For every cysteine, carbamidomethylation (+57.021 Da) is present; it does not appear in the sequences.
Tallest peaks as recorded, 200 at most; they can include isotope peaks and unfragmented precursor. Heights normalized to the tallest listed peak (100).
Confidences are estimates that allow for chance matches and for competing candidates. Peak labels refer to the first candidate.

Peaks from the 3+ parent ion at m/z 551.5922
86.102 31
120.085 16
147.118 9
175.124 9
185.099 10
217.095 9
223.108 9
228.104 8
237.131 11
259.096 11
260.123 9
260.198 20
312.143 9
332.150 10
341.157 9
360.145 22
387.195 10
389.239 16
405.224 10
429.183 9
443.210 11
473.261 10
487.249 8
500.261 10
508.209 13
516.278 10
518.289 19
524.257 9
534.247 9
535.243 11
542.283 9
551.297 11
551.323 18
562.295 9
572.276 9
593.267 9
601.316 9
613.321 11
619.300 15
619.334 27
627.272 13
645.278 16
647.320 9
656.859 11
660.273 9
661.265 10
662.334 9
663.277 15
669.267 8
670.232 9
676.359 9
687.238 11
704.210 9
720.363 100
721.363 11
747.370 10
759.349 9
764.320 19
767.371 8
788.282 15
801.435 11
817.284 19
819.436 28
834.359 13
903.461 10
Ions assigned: {"720.363": "y6", "819.436": "y7", "619.334": "y5", "260.198": "y2", "817.284": "b8-NH3", "518.289": "y4", "389.239": "y3", "801.435": "y7-H2O", "721.363": "y6 13C", "601.316": "y5-H2O", "670.232": "b7-NH3"}
Shortlist:
  IDNDGDGFVTTEELK (prob. 90%)
Modifications: none | Theoretical neutral mass: 1651.7577 Da | Error: -1.8 ppm | Share of listed intensity explained: 31% | Backbone bonds with an ion: 6 of 14 | Source protein: Reticulocalbin-1 (RCN1, Q15293) | Position in protein: 91-105 | Measured neutral mass: 1651.755 Da | Residues the ladder does not order: I1-F8, L14-K15

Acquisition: Source organism: Homo sapiens. The sample: strain: induced pluripotent stem cell line 606A1, passage 46; material: cell lysate. Proteolysis: trypsin. The peptides were measured on TripleTOF 5600.